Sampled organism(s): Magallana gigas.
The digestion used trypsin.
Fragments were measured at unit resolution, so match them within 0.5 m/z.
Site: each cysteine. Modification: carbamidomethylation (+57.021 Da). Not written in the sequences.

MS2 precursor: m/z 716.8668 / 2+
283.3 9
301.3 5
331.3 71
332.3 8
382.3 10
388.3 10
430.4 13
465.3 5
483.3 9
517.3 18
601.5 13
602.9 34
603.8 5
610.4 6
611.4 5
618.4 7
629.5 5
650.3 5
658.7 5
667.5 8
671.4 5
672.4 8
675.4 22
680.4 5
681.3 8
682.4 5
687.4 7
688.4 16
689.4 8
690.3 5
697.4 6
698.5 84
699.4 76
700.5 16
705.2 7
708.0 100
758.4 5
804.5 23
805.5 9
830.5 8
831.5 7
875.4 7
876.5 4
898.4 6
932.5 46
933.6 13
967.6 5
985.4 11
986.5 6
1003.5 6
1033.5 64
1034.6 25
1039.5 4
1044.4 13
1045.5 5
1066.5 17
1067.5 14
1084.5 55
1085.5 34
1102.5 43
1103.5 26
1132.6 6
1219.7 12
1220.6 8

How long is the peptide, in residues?
Number of residues: 15.

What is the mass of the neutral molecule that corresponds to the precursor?
By the relation M = (m/z − 1.00728) × 2, M is 1431.719 Da.

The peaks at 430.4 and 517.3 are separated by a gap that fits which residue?
That is a gap of 86.9, so it matches serine (S) (residue mass 87.0).

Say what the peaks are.
| m/z | ion |
|---|---|
| 331.3 | y3 +PSK |
| 430.4 | y4 +V |
| 517.3 | y5 +S |
| 618.4 | y6 +T |
| 675.4 | y7 +G |
| 804.5 | y8 +E |
| 875.4 | y9 +A |
| 932.5 | y10 +G |
| 1033.5 | y11 +T |
| 1132.6 | y12 +V |
| 1219.7 | y13 +S |
| 610.4 | y13²⁺ |
| 667.5 | y14²⁺ +N |
| 301.3 | b3 +VNS |
| 629.5 | b7 |
| 758.4 | b8 +E |
| 1003.5 | b11 +GTS |
| 1102.5 | b12 +V |
| 283.3 | b3-H2O |
| 382.3 | b4-H2O |
| 483.3 | b5-H2O |
| 898.4 | b10-H2O |
| 985.4 | b11-H2O |
| 1084.5 | b12-H2O |
| 708.0 | p-H2O²⁺ |
| 805.5 | y8 iso1 |
| 876.5 | y9 iso1 |
| 933.6 | y10 iso1 |
| 1034.6 | y11 iso1 |
| 1085.5 | b12-H2O iso1 |
| 1103.5 | b12 iso1 |
| 1220.6 | y13 iso1 |

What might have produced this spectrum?
VNSVTGAEGTSVPSK (99%)

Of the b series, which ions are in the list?
b3, b7, b8, b11 and b12.

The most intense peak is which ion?
The m/z 708.0 peak is p-H2O²⁺, meaning the whole peptide after loss of water.